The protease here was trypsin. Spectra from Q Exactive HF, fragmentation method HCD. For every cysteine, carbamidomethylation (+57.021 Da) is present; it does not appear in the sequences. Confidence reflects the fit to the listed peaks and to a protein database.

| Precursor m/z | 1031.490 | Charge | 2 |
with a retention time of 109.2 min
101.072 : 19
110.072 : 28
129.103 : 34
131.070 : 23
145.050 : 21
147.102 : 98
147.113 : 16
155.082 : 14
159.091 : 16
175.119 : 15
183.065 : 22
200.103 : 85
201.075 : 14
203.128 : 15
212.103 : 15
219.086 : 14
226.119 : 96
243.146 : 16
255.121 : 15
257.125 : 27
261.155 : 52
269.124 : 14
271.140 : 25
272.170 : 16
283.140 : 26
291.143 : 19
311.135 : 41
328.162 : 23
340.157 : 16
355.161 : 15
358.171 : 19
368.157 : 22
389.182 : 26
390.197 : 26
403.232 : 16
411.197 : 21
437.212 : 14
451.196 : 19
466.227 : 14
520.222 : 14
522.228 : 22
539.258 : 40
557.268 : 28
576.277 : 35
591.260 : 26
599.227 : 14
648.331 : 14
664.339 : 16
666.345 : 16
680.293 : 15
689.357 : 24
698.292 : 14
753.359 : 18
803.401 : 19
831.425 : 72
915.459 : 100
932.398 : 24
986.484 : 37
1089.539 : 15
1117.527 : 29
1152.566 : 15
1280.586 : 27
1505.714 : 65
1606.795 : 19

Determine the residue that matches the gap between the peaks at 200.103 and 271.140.
It works out to 71.037, which fits alanine (A) (residue mass 71.037).

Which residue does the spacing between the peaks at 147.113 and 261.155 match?
The difference is 114.042, which corresponds to asparagine (N), residue mass 114.043.

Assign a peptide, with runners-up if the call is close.
AQAGAGTPQYMAPELWENK (confidence 99%)

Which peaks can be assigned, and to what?
y1	147.113
y2	261.155
y3	390.197
y4	576.277
y5	689.357
y7	915.459
y8	986.484
y9	1117.527
y10	1280.586
y12	1505.714
y12^2	753.359
b2	200.103
b3	271.140
b4	328.162
b7	557.268
y1-H2O	129.103
b4-NH3	311.135
b7-H2O	539.258
a3	243.146
int PQ	226.119
int QAG	257.125
int PQY	389.182
int PQYM	520.222
int PQYMA	591.260
Q immonium	101.072
W immonium	159.091